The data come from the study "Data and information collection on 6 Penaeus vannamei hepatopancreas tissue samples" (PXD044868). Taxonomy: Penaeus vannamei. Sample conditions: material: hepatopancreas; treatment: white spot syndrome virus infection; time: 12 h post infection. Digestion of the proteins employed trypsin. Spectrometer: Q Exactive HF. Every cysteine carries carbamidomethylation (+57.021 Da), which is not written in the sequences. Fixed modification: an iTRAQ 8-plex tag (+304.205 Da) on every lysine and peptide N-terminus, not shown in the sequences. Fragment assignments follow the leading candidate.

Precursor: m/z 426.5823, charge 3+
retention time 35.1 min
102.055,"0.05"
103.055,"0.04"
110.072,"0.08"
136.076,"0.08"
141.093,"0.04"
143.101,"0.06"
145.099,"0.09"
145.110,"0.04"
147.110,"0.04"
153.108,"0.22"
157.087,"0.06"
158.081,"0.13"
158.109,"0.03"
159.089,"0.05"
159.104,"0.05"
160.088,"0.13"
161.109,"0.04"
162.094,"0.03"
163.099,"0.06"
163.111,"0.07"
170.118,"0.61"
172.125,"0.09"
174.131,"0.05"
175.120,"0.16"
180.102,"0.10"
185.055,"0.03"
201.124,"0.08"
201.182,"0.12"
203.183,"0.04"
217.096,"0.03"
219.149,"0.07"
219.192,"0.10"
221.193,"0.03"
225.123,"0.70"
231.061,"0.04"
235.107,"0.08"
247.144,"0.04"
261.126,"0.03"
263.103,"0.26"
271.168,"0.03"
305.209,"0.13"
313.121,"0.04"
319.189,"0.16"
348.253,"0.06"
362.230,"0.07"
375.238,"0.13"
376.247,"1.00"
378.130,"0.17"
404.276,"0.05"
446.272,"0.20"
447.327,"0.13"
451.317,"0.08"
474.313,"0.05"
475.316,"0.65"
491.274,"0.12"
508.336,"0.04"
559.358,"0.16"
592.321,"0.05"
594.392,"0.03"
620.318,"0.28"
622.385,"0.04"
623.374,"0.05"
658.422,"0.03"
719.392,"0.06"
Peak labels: 175.120 y1; 375.238 y3; 446.272 y4; 559.358 y5; 658.422 y6; 362.230 b1; 491.274 b2; 620.318 b3; 719.392 b4; 592.321 a3; 102.055 imm(E)
Peptide call: GEEVLATVR
Posterior probability: 99%
Calculated monoisotopic mass: 1276.7294 Da
Precursor error: -3.4 ppm
Bond coverage: 7 of 8
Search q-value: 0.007
Stretches of unproven order: T7-V8